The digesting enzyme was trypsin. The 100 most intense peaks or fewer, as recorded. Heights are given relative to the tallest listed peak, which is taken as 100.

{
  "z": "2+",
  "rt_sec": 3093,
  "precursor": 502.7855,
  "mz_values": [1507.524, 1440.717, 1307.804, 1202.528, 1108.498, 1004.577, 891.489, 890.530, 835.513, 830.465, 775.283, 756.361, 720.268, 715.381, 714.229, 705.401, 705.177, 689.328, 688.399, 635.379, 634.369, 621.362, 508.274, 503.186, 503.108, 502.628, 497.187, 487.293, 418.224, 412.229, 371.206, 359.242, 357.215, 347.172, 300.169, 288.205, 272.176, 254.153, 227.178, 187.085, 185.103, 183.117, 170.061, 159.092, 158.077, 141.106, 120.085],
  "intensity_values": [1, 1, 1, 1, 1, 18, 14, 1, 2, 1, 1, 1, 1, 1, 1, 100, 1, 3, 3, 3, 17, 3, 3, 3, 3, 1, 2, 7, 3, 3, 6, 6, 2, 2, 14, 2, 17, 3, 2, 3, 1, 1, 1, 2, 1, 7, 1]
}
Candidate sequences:
1. LWAFQALR (99%)
Formula: C49H73N13O10; Error: -3.9 ppm; Explained intensity: 75%; Measured neutral mass: 1003.556 Da; Residues the ladder does not order: none
Fragment ions: 288.205 (y2); 359.242 (y3); 487.293 (y4); 634.369 (y5); 705.401 (y6); 891.489 (y7); 300.169 (b2); 371.206 (b3); 830.465 (b7); 272.176 (a2); 1004.577 (precursor); 347.172 (int. AFQ); 159.092 (imm. W)